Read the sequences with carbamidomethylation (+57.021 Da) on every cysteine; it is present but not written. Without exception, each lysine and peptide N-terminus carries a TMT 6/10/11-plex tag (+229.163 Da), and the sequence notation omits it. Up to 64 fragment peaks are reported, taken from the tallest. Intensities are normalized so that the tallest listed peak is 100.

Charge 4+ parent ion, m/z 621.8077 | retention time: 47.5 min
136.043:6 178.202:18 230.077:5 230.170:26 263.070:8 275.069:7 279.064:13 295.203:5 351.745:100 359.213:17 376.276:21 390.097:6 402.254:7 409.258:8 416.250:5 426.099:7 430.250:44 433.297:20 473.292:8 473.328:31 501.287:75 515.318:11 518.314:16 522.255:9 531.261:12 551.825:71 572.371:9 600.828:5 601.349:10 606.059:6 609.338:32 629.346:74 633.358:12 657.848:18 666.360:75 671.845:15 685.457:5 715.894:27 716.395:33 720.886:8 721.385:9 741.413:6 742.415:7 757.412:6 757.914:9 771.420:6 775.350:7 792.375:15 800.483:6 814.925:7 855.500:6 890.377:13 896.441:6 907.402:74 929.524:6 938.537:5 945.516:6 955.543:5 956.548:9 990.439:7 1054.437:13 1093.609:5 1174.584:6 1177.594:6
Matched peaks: 376.276 y1, 433.297 y2, 295.203 y3++, 351.745 y4++, 409.258 y5++, 551.825 y8++, 609.338 y9++, 666.360 y10++, 715.894 y11++, 359.213 b1, 430.250 b2, 501.287 b3, 629.346 b4, 792.375 b5, 907.402 b6, 1054.437 b7, 572.371 y3-NH3, 685.457 y4-NH3, 800.483 y5-NH3, 929.524 y6-NH3, 600.828 y9-NH3++, 657.848 y10-NH3++, 775.350 b5-NH3, 890.377 b6-NH3, 990.439 b7-CH4SO, 402.254 a2, 473.292 a3, 601.349 a4, 230.077 int(ND), 263.070 int(DM[+15.9949]), 279.064 int(M[+31.9898]D), 426.099 int(M[+31.9898]DM[+15.9949]), 230.170 tag ion, 716.395 y11++ M+1
Suggested sequence: EAAQM[+31.9898]DM[+15.9949]VNDGVEDLRGK, 90%
Mods: dioxidation on M5 and oxidation on M7; Monoisotopic mass: 2483.2038 Da; Error: -0.8 ppm; Explained intensity: 76%; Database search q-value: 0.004; Source protein: Glutathione S-transferase P 1 (Gstp1, P19157); Protein positions: 86-103; Taxon: Mus musculus; Precursor neutral mass: 2483.202 Da; Order not shown by the fragments: G11-E13

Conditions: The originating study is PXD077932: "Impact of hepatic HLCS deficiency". The biological source of the sample is Mus musculus. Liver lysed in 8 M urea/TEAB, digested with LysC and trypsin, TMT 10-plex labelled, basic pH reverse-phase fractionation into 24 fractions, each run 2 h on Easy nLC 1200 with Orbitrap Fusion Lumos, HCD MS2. Proteins were cut into peptides with trypsin. The mass spectrometer used was Orbitrap Fusion Lumos, with HCD as the fragmentation method.